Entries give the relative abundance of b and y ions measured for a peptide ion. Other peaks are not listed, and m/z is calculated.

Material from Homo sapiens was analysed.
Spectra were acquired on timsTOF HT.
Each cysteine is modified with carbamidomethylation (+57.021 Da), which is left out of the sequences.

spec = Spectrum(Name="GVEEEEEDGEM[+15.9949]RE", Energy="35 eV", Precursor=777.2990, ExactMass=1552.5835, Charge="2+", peak_list=[(286.140, 28, "b3"), (415.182, 42, "b4"), (451.197, 20, "y3"), (544.225, 32, "b5"), (580.240, 100, "y4"), (637.261, 19, "y5"), (673.268, 71, "b6"), (752.288, 72, "y6"), (881.331, 67, "y7"), (917.337, 29, "b8"), (1010.373, 28, "y8"), (1139.416, 29, "y9"), (1268.458, 19, "y10")])

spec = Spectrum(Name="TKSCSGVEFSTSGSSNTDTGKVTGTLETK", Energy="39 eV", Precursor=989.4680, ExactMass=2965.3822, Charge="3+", peak_list=[(477.213, 53, "b4"), (648.356, 43, "y6"), (749.404, 72, "y7"), (849.377, 49, "b8"), (976.567, 45, "y9"), (1109.500, 62, "b22^2"), (1239.058, 100, "b25^2"), (1369.127, 46, "y27^2")])

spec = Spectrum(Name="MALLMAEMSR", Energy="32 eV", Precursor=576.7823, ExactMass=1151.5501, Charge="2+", peak_list=[(316.169, 100, "b3"), (429.253, 36, "b4"), (522.234, 70, "y4"), (593.271, 89, "y5"), (724.312, 26, "y6"), (837.396, 29, "y7"), (950.480, 35, "y8"), (1021.517, 28, "y9")])